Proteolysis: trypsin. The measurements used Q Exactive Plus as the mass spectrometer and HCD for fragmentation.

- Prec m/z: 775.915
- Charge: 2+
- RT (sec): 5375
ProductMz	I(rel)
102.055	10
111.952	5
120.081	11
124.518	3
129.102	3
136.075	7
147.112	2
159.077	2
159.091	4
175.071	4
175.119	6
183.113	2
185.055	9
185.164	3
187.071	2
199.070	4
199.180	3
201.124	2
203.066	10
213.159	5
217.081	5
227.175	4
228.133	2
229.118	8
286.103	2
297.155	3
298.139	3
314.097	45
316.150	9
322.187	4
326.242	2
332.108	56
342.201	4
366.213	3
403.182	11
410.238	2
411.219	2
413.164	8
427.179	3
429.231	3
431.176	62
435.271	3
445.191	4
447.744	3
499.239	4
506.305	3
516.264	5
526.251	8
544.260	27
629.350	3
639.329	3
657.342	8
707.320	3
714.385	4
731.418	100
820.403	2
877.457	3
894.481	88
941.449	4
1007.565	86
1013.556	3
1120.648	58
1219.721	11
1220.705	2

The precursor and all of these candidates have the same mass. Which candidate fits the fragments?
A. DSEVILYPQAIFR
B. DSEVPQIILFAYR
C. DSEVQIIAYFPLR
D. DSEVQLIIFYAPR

Select A (DSEVILYPQAIFR).

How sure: 0.99
Fragment annotation:
immonium E	102.055
immonium F	120.081
immonium Y	136.075
a2	175.071
y1	175.119
b2-H2O	185.055
int(VI-CO)	185.164
int(SE-H2O)	199.070
int(IL-CO)	199.180
int(EV-CO)	201.124
b2	203.066
int(VI)	213.159
int(SE)	217.081
int(IL)	227.175
int(EV)	229.118
int(PQA)	297.155
int(SEV-H2O)	298.139
b3-H2O	314.097
int(SEV)	316.150
y2	322.187
int(VIL)	326.242
b3	332.108
int(EVI)	342.201
y6 2+	366.213
a4	403.182
int(PQAI)	410.238
b4-H2O	413.164
int(SEVI)	429.231
b4	431.176
y3	435.271
y7 2+	447.744
y4	506.305
a5	516.264
b5-H2O	526.251
b5	544.260
a6	629.350
b6-H2O	639.329
b6	657.342
y6-NH3	714.385
y6	731.418
b7	820.403
y7-NH3	877.457
y7	894.481
y8	1007.565
y9	1120.648
y10	1219.721